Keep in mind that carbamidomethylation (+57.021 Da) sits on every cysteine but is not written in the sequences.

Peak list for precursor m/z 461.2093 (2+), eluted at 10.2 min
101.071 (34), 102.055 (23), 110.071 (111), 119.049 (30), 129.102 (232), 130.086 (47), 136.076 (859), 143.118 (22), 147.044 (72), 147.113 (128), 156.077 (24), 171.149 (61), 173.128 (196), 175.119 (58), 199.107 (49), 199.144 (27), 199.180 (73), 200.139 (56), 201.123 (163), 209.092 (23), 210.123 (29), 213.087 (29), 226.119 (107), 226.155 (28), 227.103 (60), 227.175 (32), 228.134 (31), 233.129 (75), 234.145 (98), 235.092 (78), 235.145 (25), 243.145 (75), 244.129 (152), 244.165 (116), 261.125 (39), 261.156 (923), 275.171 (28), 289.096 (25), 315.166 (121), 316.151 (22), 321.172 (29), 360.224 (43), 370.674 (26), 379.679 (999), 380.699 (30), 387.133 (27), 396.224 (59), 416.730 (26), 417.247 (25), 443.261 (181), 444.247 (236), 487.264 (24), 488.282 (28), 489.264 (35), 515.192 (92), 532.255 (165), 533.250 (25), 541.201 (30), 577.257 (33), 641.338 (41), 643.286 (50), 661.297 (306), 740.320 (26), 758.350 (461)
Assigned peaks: y6++ at 379.68; imm. Y at 136.08; y6 at 758.35; y5 at 661.30; y1-H2O at 129.10; y4 at 532.26; y1 at 147.11; y2 at 244.17; internal QP at 226.12; internal PECQ at 515.19; a2 at 233.13; internal PE at 227.10; y5-H2O at 643.29; internal PE-CO at 199.11; y1-NH3 at 130.09; b2 at 261.13; imm. Q at 101.07; y2-H2O at 226.16; internal PEC at 387.13; y6-H2O++ at 370.67; internal CQ at 289.10; imm. E at 102.06; internal PE-H2O at 209.09
Hits: {"YPECQPK": "confident"}
Chemical formula: C40H60N10O13S | Calculated mass: 920.4062 Da | Mass error: -2.3 ppm | Cleavages seen: 5 of 6 | Measured neutral mass: 920.404 Da | Order not fixed by the main ion series: C4-Q5

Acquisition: Proteolysis: trypsin. The mass spectrometer used was Orbitrap Exploris 480, with HCD as the fragmentation method.